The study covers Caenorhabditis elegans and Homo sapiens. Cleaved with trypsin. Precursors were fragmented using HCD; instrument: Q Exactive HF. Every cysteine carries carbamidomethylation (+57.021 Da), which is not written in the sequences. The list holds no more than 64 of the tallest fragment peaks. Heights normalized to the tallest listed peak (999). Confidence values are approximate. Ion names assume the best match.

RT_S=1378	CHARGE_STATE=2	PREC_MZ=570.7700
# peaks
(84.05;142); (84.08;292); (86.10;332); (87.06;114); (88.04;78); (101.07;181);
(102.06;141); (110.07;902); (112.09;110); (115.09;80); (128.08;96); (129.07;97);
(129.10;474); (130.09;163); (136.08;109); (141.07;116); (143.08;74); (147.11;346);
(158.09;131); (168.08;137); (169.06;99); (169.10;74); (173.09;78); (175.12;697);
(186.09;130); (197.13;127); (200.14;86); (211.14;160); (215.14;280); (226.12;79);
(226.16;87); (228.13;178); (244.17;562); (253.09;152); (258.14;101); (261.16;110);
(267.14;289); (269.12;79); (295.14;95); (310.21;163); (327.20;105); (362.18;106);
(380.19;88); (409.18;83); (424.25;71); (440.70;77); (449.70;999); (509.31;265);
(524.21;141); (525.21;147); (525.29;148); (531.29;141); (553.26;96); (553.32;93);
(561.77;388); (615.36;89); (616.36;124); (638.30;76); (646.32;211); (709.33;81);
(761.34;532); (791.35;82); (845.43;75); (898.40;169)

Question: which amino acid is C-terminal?
Arginine, i.e. R.

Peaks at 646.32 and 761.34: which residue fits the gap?
With a residue mass of 115.03, aspartate (D) matches the gap of 115.02.

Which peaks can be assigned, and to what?
ion	m/z
y1 +R	175.12
y4 +NIE	531.29
y5 +D	646.32
y6 +D	761.34
y7 +H	898.40
y7++	449.70
b3 +ELH	380.19
y1-NH3	158.09
y7-H2O++	440.70
b3-H2O	362.18
a1	102.06
a2	215.14
parent-H2O++	561.77
internal-NI-CO	200.14
internal-NI	228.13
internal-HD	253.09
Imm-E-H2O	84.05
Imm-L/I	86.10
Imm-N	87.06
Imm-D	88.04
Imm-H	110.07
Imm-R-NH3	112.09

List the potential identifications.
ELHDDNIER - 99%

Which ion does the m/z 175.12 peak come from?
Peak at m/z 175.12, assigned y1: the last residue (R), charge 1+.

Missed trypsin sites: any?
None were missed.